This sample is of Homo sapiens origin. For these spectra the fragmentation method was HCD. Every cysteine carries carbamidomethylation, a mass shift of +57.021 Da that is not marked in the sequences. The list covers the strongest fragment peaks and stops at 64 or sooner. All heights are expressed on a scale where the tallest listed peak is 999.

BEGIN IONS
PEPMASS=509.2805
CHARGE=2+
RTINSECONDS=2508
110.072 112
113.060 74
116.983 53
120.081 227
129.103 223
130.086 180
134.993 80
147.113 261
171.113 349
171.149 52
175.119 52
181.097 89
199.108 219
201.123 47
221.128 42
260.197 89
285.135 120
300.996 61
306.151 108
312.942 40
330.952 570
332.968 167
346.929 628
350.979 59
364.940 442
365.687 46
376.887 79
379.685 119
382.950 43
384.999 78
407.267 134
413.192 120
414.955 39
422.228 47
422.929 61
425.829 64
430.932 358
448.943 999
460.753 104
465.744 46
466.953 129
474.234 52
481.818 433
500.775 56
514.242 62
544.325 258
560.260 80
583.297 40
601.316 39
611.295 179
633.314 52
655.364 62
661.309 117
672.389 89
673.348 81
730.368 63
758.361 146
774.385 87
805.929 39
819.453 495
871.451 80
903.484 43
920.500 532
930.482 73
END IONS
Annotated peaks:
147.113 → y1
260.197 → y2
407.267 → y3
544.325 → y4
672.389 → y5
819.453 → y6
920.500 → y7
460.753 → y7 2+
199.108 → b2
474.234 → b4
611.295 → b5
306.151 → b5 2+
758.361 → b6
379.685 → b6 2+
871.451 → b7
129.103 → y1-H2O
130.086 → y1-NH3
181.097 → b2-H2O
171.113 → a2
583.297 → a5
730.368 → a6
413.192 → int. FQH
514.242 → int. TFQH
560.260 → int. FQHF
110.072 → H immonium
120.081 → F immonium
ID: PTFQHFLK, 99%
Mods: none | Elemental formula: C50H72N12O11 | Precursor mass error: +2.1 ppm | Share of listed intensity explained: 44% | Source protein: Mitochondrial tRNA methylthiotransferase CDK5RAP1 (CDK5RAP1, Q96SZ6) | Location: 63-70 | Protein's organism: Homo sapiens | Precursor neutral mass: 1016.546 Da | Residues the ladder does not order: none